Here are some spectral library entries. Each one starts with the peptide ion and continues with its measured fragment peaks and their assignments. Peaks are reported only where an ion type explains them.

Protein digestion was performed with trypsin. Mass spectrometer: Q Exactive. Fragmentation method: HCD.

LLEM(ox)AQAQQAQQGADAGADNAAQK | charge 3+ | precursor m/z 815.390
129.066 [19.4] [internal GA] 147.112 [15.7] [y1]
199.180 [32.2] [a2] 200.102 [41.9] [internal AQ]
227.175 [24.4] [b2] 244.093 [10.7] [internal GAD]
257.124 [27.3] [internal QQ] 258.144 [12.6] [y2-NH3]
275.171 [16.1] [y2] 328.161 [30.3] [internal QAQ]
346.208 [27.9] [y3] 347.137 [12.5] [internal M(ox)AQ]
356.218 [11.5] [b3] 372.152 [16.7] [internal QGAD]
390.170 [11.4] [internal LEM(ox)] 417.245 [14.7] [y4]
503.253 [19.0] [b4] 531.287 [32.2] [y5]
574.292 [17.2] [b5] 599.778 [10.8] [y13-H2O(2+)]
646.314 [28.5] [y6] 702.349 [38.7] [b6]
717.352 [21.5] [y7] 773.383 [25.6] [b7]
774.373 [100.0] [y8] 845.409 [54.5] [y9]
901.442 [22.8] [b8] 960.436 [51.2] [y10]
1029.507 [12.3] [b9] 1031.480 [20.6] [y11]
1088.495 [66.9] [y12] 1100.530 [14.3] [b10]
1199.522 [23.4] [y13-NH3]
ID confidence: almost certain

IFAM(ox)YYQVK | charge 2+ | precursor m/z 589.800
120.081 [100.0] [F immonium] 129.102 [48.1] [y1-H2O]
130.086 [22.3] [y1-NH3] 136.076 [32.0] [Y immonium]
147.113 [32.8] [y1] 219.079 [13.0] [internal AM(ox)]
233.164 [74.6] [a2] 246.181 [10.2] [y2]
261.159 [30.7] [b2] 356.230 [9.4] [y3-H2O]
357.214 [12.0] [y3-NH3] 374.239 [10.2] [y3]
382.144 [12.1] [internal AM(ox)Y] 455.192 [12.2] [internal YYQ]
537.301 [18.3] [y4] 700.366 [31.2] [y5]
783.398 [12.7] [y6-CH4SO] 847.397 [13.7] [y6]
854.442 [35.2] [y7-CH4SO] 918.431 [27.9] [y7]
ID confidence: almost certain

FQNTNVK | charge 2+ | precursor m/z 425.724
120.081 [100.0] [F immonium] 129.102 [6.0] [y1-H2O]
130.086 [4.5] [y1-NH3] 147.113 [7.7] [y1]
198.087 [1.4] [internal NT-H2O] 216.097 [13.6] [internal NT]
246.181 [5.4] [y2] 259.107 [4.8] [b2-NH3]
276.133 [5.3] [b2] 330.139 [5.0] [internal NTN]
343.188 [4.7] [y6-H2O(2+)] 360.224 [4.7] [y3]
429.207 [3.2] [internal NTNV] 461.271 [4.8] [y4]
557.300 [1.8] [y5-H2O] 558.287 [4.1] [y5-NH3]
575.314 [17.0] [y5] 685.355 [2.1] [y6-H2O]
686.346 [14.3] [y6-NH3] 703.370 [5.1] [y6]
ID confidence: almost certain